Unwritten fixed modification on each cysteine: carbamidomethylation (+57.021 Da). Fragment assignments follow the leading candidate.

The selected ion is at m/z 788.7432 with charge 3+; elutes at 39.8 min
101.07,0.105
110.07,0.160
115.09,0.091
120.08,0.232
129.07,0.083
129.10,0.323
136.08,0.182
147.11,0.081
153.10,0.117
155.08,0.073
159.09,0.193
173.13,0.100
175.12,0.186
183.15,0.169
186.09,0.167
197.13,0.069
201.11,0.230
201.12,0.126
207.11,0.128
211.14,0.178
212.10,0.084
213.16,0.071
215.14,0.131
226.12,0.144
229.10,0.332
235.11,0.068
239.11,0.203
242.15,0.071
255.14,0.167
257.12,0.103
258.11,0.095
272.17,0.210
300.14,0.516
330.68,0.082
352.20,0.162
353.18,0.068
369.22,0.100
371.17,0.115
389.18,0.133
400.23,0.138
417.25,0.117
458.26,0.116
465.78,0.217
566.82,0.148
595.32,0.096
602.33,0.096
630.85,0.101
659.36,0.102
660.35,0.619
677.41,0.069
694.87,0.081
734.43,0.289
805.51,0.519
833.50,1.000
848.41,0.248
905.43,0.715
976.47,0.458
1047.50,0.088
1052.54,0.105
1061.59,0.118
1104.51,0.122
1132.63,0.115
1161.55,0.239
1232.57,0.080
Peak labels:
internal AG-CO	101.07
internal AG	129.07
imm. Y	136.08
internal GP	155.08
y1	175.12
internal AGG	186.09
internal PV	197.13
internal PM-CO	201.11
internal GAP	226.12
internal PM	229.10
y2-NH3	255.14
internal AAGG	257.12
y2	272.17
internal PMA	300.14
y6^2+	330.68
internal PMAA	371.17
internal PYGA	389.18
y4	400.23
b9^2+	417.25
b10^2+	465.78
b12^2+	566.82
b13^2+	602.33
b14^2+	630.85
b15^2+	659.36
y6	660.35
b7	677.41
b16^2+	694.87
b8	734.43
a9	805.51
b9	833.50
y8	848.41
y9	905.43
y10	976.47
y11	1047.50
b11	1061.59
y12	1104.51
b12	1132.63
y13	1161.55
y14	1232.57
Ranked matches:
#1 RGLGPPVGVPMAAGGAAGGMPYGAPR [99%]
Mods: none; Precursor error: +3.7 ppm; Bond coverage: 16 of 25; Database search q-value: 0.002; Termini: one end was not made by the enzyme

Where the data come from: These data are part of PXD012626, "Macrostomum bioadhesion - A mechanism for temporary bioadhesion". The sample originates from Macrostomum lignano. The study identifies the proteins behind temporary adhesion in the flatworm Macrostomum lignano. Adhesive footprints from intact and tail-amputated worms, deglycosylated tail tissue, and lectin PNA pull-downs with blocked-lectin controls were analysed by LC-MS/MS after digestion with different proteases. Sample conditions: strain: DV1. Digestion enzyme: trypsin. Peptides were fragmented with HCD and the spectra were recorded on Q Exactive.